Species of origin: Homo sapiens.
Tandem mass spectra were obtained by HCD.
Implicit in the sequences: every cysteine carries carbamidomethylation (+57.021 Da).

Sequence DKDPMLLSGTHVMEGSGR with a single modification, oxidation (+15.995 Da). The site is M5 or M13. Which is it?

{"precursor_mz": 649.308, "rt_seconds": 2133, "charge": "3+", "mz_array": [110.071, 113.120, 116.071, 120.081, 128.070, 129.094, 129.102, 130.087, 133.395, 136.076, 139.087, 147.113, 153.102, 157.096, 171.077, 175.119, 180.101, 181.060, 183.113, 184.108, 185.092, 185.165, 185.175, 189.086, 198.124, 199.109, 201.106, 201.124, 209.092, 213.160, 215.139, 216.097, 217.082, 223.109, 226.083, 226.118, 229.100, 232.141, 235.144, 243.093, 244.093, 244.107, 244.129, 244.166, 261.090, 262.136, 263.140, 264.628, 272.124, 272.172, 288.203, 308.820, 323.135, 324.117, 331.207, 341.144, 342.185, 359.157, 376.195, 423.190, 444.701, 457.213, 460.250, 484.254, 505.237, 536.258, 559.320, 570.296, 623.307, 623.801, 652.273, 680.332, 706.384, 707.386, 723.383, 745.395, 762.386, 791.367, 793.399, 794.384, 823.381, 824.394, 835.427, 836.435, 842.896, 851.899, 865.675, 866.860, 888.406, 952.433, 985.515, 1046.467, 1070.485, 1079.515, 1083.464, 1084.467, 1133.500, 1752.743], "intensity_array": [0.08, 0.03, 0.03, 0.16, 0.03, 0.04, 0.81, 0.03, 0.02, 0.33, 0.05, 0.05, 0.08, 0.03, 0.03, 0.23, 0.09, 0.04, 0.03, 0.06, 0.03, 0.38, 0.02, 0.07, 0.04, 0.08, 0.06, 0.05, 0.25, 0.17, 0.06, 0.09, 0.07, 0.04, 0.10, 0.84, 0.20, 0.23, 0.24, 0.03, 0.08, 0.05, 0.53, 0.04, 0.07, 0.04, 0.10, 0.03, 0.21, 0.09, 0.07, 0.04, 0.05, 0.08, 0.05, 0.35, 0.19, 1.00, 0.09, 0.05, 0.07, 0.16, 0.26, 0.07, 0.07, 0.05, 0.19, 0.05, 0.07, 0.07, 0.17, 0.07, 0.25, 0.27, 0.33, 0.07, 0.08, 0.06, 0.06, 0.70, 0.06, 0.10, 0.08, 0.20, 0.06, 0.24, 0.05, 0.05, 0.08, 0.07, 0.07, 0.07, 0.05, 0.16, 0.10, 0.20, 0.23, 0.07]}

The ion evidence from y(6) at 652.273, y(8) at 888.406 and y(11) at 1133.500 matches a modified M13 and not a modification on M5. The modification is on M13: DKDPMLLSGTHVM(ox)EGSGR.

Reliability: 0.99
Fragment ions:
175.119	y(1)
232.141	y(2)
376.195	y(4)
505.237	y(5)
652.273	y(6)
888.406	y(8)
444.701	y(8)++
1046.467	y(10)
1133.500	y(11)
623.801	y(12)++
680.332	y(13)++
794.384	y(15)++
851.899	y(16)++
244.129	b(2)
359.157	b(3)
762.386	y(15)-CH4SO++
842.896	y(16)-H2O++
226.118	b(2)-H2O
341.144	b(3)-H2O
171.077	b(3)-H2O++
342.185	internal-PML
457.213	internal-DPML
110.071	immonium H